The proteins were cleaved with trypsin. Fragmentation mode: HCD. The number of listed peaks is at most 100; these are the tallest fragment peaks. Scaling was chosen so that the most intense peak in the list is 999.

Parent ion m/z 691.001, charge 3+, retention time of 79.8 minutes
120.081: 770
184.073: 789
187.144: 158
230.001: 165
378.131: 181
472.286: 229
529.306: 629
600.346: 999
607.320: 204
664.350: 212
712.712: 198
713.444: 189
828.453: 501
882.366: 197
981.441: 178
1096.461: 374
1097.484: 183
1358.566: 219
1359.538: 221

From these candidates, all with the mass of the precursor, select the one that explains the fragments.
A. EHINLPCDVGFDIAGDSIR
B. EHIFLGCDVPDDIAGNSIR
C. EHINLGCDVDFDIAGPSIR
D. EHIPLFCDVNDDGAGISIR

Option C: EHINLGCDVDFDIAGPSIR.

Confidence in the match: 99%
Explained peaks: [(472.286, "y4"), (529.306, "y5"), (600.346, "y6"), (828.453, "y8"), (607.320, "b5"), (664.350, "b6"), (882.366, "b8"), (981.441, "b9"), (1096.461, "b10"), (1358.566, "b12"), (378.131, "internal-DFD"), (120.081, "imm. F")]